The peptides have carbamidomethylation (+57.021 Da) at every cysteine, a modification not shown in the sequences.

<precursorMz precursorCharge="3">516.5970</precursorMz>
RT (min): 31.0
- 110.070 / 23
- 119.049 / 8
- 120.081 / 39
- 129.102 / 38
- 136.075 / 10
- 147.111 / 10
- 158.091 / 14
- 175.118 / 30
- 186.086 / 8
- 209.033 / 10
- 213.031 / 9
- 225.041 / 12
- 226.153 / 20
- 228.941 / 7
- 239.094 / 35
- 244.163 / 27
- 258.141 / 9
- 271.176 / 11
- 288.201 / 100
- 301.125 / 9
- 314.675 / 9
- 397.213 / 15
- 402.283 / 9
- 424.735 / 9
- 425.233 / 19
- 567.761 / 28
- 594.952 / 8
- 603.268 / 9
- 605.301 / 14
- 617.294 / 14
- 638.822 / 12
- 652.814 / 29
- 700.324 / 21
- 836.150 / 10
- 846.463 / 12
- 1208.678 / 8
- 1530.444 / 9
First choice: ARELDDYRDVAPK
Conf.: high, 90%
Calculated mass: 1546.7740 Da; Precursor error: -3.1 ppm; Explained intensity: 31%; Bonds covered: 5 of 12; From protein: Trehalose synthase (treT, A0A0K2GH21)
Matched peaks: 129.102 is y1-H2O, 136.075 is imm. Y, 147.111 is y1, 226.153 is y2-H2O, 244.163 is y2, 424.735 is y7^2, 567.761 is b9^2, 617.294 is b10^2, 652.814 is b11^2, 700.324 is b6

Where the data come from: The origin of the sample is Nitrospira moscoviensis. The proteins had been digested by trypsin. Acquisition instrument: Q Exactive.